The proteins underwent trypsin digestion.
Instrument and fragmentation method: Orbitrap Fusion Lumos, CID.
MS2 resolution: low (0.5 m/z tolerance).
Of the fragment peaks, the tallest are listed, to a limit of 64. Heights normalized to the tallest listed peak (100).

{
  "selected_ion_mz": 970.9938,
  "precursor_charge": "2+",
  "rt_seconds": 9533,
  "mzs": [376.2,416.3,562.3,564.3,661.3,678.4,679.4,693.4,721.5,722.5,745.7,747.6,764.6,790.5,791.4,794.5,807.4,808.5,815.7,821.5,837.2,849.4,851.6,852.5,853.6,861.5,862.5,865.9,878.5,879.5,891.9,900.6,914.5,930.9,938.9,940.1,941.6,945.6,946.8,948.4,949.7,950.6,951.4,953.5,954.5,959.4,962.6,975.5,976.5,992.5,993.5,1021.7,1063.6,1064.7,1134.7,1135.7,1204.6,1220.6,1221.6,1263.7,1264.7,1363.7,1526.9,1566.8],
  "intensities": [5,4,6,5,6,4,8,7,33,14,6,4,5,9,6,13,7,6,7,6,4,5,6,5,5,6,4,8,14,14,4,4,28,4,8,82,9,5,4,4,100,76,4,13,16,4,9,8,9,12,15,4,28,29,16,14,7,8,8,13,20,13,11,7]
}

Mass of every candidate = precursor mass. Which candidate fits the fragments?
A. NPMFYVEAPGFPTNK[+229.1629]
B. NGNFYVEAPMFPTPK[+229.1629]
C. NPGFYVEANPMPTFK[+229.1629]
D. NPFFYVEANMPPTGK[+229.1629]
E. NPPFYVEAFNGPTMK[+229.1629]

The answer is NPGFYVEANPMPTFK[+229.1629], option C. Count of matched b and y ions: 2 for A, 3 for B, 15 for C, 2 for D and 2 for E.

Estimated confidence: 0.99
What each peak is: y1 at 376.2, b4 at 416.3, b5-NH3 at 562.3, b6-NH3 at 661.3, b6 at 678.4, y4 at 721.5, y4 M+1 at 722.5, b7-NH3 at 790.5, b7-NH3 M+1 at 791.4, b7 at 807.4, y12++ at 837.2, b8-NH3 at 861.5, y13++ at 865.9, b8 at 878.5, y6 at 949.7, y6 M+1 at 950.6, b9-NH3 at 975.5, b9 at 992.5, y7 at 1063.6, y8 at 1134.7, y8 M+1 at 1135.7, b11 at 1220.6, y9 at 1263.7